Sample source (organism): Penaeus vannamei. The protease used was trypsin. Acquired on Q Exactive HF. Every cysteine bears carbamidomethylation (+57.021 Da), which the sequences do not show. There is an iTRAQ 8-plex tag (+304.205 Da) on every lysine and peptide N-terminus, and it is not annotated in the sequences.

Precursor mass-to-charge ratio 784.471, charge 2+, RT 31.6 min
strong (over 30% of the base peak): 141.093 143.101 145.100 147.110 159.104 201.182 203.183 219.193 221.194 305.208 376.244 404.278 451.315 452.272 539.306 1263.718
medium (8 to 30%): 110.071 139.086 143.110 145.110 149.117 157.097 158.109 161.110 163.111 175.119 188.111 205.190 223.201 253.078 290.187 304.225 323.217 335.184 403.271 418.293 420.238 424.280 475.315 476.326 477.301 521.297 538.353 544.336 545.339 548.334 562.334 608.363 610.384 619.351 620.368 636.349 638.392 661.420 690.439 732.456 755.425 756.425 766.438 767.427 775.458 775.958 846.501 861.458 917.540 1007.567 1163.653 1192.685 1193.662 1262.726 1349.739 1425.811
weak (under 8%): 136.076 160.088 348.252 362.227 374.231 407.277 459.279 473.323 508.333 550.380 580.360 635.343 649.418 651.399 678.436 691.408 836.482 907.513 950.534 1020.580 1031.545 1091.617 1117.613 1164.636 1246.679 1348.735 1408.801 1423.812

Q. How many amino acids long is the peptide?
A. The peptide is 10 residues long.

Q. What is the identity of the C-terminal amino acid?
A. Lysine, written K.

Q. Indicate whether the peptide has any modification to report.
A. The answer is no.

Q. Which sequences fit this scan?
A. ATALANAAEK, probability 99%

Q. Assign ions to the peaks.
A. 348.252 is a1, 376.244 is b1, 451.315 is y1, 459.279 is b2-H2O, 477.301 is b2, 548.334 is b3, 580.360 is y2, 651.399 is y3, 661.420 is b4, 732.456 is b5, 775.458 is parent-H2O²⁺, 775.958 is parent-NH3²⁺, 836.482 is y5, 846.501 is b6, 907.513 is y6, 917.540 is b7, 1091.617 is y8, 1117.613 is b9, 1192.685 is y9

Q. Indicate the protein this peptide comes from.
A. Paramyosin (C7M84_008709, A0A3R7M4R5), residues 24 to 33.